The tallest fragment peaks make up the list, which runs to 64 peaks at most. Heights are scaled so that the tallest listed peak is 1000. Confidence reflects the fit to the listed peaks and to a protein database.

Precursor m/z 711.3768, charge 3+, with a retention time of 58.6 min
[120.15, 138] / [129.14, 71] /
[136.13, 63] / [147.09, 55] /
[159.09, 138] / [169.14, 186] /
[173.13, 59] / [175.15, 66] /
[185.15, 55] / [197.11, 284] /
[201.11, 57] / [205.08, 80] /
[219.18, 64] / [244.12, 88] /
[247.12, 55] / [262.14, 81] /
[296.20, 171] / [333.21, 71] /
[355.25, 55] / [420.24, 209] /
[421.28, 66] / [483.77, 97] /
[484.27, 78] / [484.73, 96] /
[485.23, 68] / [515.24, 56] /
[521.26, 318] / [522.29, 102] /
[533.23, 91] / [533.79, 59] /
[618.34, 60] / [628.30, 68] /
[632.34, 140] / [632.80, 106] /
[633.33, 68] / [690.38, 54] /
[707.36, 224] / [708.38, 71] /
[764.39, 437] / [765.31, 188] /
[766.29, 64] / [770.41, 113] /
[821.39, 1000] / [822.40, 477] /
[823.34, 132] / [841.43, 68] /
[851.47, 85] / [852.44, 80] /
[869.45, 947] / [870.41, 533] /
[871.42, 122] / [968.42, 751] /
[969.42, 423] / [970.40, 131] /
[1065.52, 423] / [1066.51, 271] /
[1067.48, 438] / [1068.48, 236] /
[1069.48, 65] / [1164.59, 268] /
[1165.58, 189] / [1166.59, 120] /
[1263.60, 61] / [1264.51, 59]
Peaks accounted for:
| m/z | ion |
|---|---|
| 175.15 | y1+ +R |
| 262.14 | y2+ +S |
| 333.21 | y3+ +A |
| 420.24 | y4+ +S |
| 521.26 | y5+ +T |
| 707.36 | y6+ +W |
| 764.39 | y7+ +G |
| 821.39 | y8+ +G |
| 968.42 | y9+ +F |
| 1067.48 | y10+ +V |
| 1263.60 | y12+ +PV |
| 632.34 | y12++ |
| 355.25 | b3+ +KLI |
| 770.41 | b7+ |
| 869.45 | b8+ +V |
| 483.77 | b9++ +P |
| 1065.52 | b10+ +V |
| 533.23 | b10++ |
| 1164.59 | b11+ +V |
| 244.12 | y2-H2O+ |
| 690.38 | y6-NH3+ |
| 851.47 | b8-H2O+ |
| 841.43 | a8+ |
| 120.15 | immonium F |
| 159.09 | immonium W |
| 421.28 | y4+ M+1 |
| 522.29 | y5+ M+1 |
| 708.38 | y6+ M+1 |
| 765.31 | y7+ M+1 |
| 822.40 | y8+ M+1 |
| 870.41 | b8+ M+1 |
| 969.42 | y9+ M+1 |
| 1066.51 | b10+ M+1 |
| 1068.48 | y10+ M+1 |
| 1165.58 | b11+ M+1 |
| 1264.51 | y12+ M+1 |
Best hit: KLIDQDGVPVVFGGWTSASR
Match confidence: very strong
Monoisotopic mass: 2131.1062 Da
Cleavages seen: 14 of 19

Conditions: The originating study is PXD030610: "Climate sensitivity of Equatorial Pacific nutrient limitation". Recorded for this sample: organism: marine plankton community; material: filtered near-surface seawater particles. Protein digestion was performed with trypsin. Spectra from Orbitrap Fusion. The fragment scans are low resolution (about ±0.5 m/z).